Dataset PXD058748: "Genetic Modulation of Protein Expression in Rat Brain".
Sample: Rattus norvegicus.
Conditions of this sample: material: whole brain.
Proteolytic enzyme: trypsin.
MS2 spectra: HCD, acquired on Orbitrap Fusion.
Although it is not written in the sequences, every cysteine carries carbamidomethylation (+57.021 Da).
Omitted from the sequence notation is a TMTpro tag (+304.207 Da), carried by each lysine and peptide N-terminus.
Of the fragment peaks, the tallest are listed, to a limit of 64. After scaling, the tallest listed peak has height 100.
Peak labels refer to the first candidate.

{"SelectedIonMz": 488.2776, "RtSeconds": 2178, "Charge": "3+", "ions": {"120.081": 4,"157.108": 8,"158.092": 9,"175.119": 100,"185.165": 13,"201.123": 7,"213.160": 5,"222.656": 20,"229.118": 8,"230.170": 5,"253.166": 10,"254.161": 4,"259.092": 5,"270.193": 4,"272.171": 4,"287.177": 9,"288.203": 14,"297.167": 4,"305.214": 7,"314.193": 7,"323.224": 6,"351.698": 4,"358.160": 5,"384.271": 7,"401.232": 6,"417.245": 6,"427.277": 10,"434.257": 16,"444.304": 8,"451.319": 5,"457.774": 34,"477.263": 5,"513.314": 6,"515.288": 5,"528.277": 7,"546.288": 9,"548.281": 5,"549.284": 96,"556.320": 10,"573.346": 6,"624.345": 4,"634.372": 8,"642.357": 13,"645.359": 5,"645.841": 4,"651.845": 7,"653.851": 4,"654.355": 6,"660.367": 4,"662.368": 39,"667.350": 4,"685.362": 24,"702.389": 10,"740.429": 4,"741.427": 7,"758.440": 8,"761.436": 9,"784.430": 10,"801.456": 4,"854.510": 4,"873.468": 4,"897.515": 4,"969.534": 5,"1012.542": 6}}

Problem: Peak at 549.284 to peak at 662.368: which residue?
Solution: gap=113.084; residue=leucine or isoleucine (L/I); residue mass=113.084

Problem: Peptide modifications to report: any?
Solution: No.

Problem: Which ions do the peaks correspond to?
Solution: 175.12 [y1], 444.30 [y3], 222.66 [y3^2], 573.35 [y4], 287.18 [y4^2], 702.39 [y5], 351.70 [y5^2], 801.46 [y6], 401.23 [y6^2], 457.77 [y7^2], 515.29 [y8^2], 434.26 [b1], 549.28 [b2], 662.37 [b3], 761.44 [b4], 157.11 [y1-18], 158.09 [y1-17], 314.19 [y2-17], 427.28 [y3-17], 556.32 [y4-17], 685.36 [y5-17], 784.43 [y6-17], 897.52 [y7-17], 1012.54 [y8-17], 634.37 [a3], 185.17 [internal-LV-28], 201.12 [internal-DL-28], 213.16 [internal-LV], 229.12 [internal-DL], 259.09 [internal-EE], 270.19 [internal-IR], 358.16 [internal-VEE], 528.28 [internal-EEIR], 305.21 [whole tag]

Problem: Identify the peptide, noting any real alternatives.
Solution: EDLVEEIRR - 0.99

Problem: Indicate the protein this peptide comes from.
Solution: Histidine--tRNA ligase, cytoplasmic (Hars1, Q4QQV4), residues 492 to 500 (shared; other genes: 1).

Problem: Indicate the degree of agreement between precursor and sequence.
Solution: Error -0.2 ppm vs. calculated m/z 488.2777.

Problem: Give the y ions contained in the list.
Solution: y1, y3, y4, y5, y6, y7 and y8.